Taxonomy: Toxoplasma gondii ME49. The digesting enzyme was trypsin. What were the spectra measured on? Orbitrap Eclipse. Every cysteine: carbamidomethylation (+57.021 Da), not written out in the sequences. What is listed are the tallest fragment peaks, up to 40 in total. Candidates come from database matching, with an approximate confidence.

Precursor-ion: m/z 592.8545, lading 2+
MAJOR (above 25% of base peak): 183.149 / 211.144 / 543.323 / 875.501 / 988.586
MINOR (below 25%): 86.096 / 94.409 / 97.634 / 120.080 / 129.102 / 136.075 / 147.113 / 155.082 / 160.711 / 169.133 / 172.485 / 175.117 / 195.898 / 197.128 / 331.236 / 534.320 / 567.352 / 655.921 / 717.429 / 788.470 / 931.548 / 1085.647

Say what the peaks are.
[(875.501, "y8"), (543.323, "y10^2"), (988.586, "y9"), (183.149, "PL-28 internal"), (211.144, "PL internal"), (197.128, "b2"), (169.133, "a2"), (788.470, "y7"), (1085.647, "y10"), (86.096, "immonium L/I"), (717.429, "y6"), (534.320, "y10-18^2"), (147.113, "y1"), (331.236, "y3"), (129.102, "y1-18")]

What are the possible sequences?
VPLSATVWAIK
How sure: high

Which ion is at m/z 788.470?
That's y7 at m/z 788.470, in other words the last 7 residues (ATVWAIK), charge 1+.